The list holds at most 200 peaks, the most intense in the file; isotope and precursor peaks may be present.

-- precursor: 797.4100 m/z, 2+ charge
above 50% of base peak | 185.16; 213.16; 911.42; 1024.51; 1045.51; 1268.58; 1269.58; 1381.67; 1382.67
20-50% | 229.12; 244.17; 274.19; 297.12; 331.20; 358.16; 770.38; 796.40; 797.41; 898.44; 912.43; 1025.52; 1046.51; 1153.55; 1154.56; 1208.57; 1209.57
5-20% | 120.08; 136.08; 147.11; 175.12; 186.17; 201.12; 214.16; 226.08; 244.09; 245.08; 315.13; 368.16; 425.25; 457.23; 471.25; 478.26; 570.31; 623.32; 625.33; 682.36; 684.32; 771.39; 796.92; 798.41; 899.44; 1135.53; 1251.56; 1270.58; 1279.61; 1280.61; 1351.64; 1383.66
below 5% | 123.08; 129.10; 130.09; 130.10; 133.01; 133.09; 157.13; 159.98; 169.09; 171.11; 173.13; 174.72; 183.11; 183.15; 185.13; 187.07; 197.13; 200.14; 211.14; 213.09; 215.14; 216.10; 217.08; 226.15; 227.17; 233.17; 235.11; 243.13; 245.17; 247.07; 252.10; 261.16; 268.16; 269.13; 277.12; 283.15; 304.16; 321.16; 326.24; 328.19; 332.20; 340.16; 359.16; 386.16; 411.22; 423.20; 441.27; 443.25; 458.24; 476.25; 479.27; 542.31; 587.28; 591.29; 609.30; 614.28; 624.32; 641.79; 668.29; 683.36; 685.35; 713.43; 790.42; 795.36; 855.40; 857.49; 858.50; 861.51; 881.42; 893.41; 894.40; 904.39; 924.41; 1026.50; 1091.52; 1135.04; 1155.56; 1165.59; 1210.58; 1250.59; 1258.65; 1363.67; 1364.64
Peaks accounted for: 120.08 (F immonium) | 129.10 (y1-H2O) | 130.09 (y1-NH3) | 147.11 (y1) | 185.16 (a2) | 186.17 (a2 13C) | 201.12 (int(ID-CO)) | 213.16 (b2) | 214.16 (b2 13C) | 215.14 (int(Q(+0.98)I-CO)) | 217.08 (int(DQ(+0.98)-CO)) | 226.15 (y2-H2O) | 229.12 (int(ID)) | 235.11 (int(FS)) | 243.13 (int(Q(+0.98)I)) | 244.17 (y2) | 245.08 (int(DQ(+0.98))) | 245.17 (y2 13C) | 326.24 (b3) | 328.19 (int(VID)) | 331.20 (y3) | 332.20 (y3 13C) | 358.16 (int(IDQ(+0.98))) | 359.16 (int(IDQ(+0.98)) 13C) | 441.27 (b4) | 457.23 (int(VIDQ(+0.98))) | 471.25 (int(IDQ(+0.98)I)) | 478.26 (y4) | 479.27 (y4 13C) | 542.31 (a5) | 570.31 (b5) | 625.33 (y5) | 682.36 (y6) | 894.40 (y8-NH3) | 911.42 (y8) | 912.43 (y8 13C) | 1024.51 (y9) | 1025.52 (y9 13C) | 1135.53 (y10-H2O) | 1153.55 (y10) | 1154.56 (y10 13C) | 1155.56 (y10 13C2) | 1251.56 (y11-NH3) | 1268.58 (y11) | 1269.58 (y11 13C) | 1270.58 (y11 13C2) | 1364.64 (y12-NH3) | 1381.67 (y12) | 1382.67 (y12 13C) | 1383.66 (y12 13C2)
Potential peptides:
1) LVIDQ(+0.98)IDNGFFSPK [confident]
PTMs: deamidation on Q5 | Mass error: -2.0 ppm | Intensity explained: 62% | Protein match: Glycogen phosphorylase, liver form (PYGL, P06737) | Position in protein: 741-754 | Order not shown by the fragments: L1-V2, D7-N8

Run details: Organism: Homo sapiens. Experimental condition: run type: fraction series; strain: HEK293; material: cells; fraction: 06. Digested with trypsin. Fragment ions were generated by HCD.